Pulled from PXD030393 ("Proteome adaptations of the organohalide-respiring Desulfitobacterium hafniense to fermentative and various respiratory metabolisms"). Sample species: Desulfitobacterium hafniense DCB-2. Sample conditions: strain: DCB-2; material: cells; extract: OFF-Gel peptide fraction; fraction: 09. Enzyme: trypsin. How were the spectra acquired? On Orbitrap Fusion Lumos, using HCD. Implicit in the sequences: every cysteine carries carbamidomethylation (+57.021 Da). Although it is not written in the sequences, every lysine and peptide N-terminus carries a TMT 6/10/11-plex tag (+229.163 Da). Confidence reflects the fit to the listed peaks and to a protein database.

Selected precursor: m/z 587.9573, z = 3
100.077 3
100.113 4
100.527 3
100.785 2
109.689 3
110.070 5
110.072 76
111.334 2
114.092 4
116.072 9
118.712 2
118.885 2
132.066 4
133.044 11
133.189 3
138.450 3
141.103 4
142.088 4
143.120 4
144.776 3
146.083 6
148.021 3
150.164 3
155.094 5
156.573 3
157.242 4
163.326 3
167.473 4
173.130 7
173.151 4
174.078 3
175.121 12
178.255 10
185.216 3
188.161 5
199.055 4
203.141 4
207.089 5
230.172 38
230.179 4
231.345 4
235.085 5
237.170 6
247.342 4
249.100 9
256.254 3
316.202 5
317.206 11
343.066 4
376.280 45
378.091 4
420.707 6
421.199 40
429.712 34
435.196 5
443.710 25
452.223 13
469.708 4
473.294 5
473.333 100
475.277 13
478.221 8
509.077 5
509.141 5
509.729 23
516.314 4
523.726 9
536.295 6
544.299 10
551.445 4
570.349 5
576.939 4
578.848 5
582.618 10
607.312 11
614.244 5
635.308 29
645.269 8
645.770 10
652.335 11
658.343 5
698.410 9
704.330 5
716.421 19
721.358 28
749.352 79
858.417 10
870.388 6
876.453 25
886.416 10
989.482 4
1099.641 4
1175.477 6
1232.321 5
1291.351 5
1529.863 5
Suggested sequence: SGTCNHCENPK
Confidence in the match: 0.99
PTMs: only the fixed ones
Molecular formula: C65[13C]8H118N20[15N]2O24S2
Share of listed intensity explained: 57%
Bonds covered: 8 of 10
Organism: Desulfitobacterium hafniense
Neutral mass: 1760.850 Da
Fragment annotation: 376.28: y1 +K; 473.33: y2 +P; 237.17: y2^2+; 716.42: y4 +EN; 876.45: y5 +C; 317.21: b1 +S; 475.28: b3 +GT; 635.31: b4 +C; 749.35: b5 +N; 886.42: b6 +H; 443.71: b6^2+; 523.73: b7^2+ +C; 645.27: b9^2+ +EN; 570.35: y3-NH3; 698.41: y4-H2O; 435.20: b6-NH3^2+; 607.31: a4; 721.36: a5; 858.42: a6; 110.07: imm(H); 133.04: imm(C(cam)); 230.17: intact tag; 645.77: b9^2+ isotope